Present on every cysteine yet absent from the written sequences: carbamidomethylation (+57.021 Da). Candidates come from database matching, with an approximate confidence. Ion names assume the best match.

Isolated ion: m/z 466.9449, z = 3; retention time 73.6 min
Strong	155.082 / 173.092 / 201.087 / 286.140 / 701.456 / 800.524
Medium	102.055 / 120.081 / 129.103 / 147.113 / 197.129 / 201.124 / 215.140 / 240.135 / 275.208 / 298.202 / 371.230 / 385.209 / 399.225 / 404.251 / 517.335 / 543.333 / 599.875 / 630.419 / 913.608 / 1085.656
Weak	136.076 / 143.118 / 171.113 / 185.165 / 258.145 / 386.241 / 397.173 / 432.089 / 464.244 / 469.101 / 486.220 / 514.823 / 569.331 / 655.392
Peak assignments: 102.055 immonium E; 129.103 y1-H2O; 143.118 int. LG-CO; 147.113 y1; 171.113 int. LG; 173.092 a2; 201.087 b2; 240.135 int. EK-H2O; 258.145 int. EK; 275.208 y2; 286.140 int. LGD; 371.230 int. LEK; 385.209 int. GDLV; 386.241 y3-H2O; 399.225 int. LGDL; 404.251 y3; 486.220 b5; 514.823 y9 2+; 517.335 y4; 543.333 y10 2+; 599.875 y11 2+; 630.419 y5; 655.392 y12-H2O 2+; 701.456 y6; 800.524 y7; 913.608 y8; 1085.656 y10
Best match: AELGDLVALLEKK
Chance of being right: 0.99
PTMs: none
Formula: C63H111N15O20
Theoretical neutral mass: 1397.8130 Da
Mass error: -0.1 ppm
Matched intensity: 80%
Bond coverage: 11 of 12
Measured neutral mass: 1397.813 Da

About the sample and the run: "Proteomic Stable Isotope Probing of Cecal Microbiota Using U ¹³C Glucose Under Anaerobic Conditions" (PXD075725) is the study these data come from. Proteomic stable isotope probing was used to identify active members of mouse cecal microbiota that assimilate carbon from glucose. Cecal microbiota were incubated anaerobically in deoxygenated M9 medium with 100% U-13C glucose, and proteins were analysed by metaproteomics to measure 13C incorporation. Experimental condition: organism: mouse cecal microbiota; treatment: 100% U-13C glucose labelling; medium: deoxygenated M9 medium with 0.3 g/L sodium thioglycolate; setting: anaerobic incubation. Peptides were generated by digestion with trypsin. The measurements used Orbitrap Fusion Lumos as the mass spectrometer and HCD for fragmentation.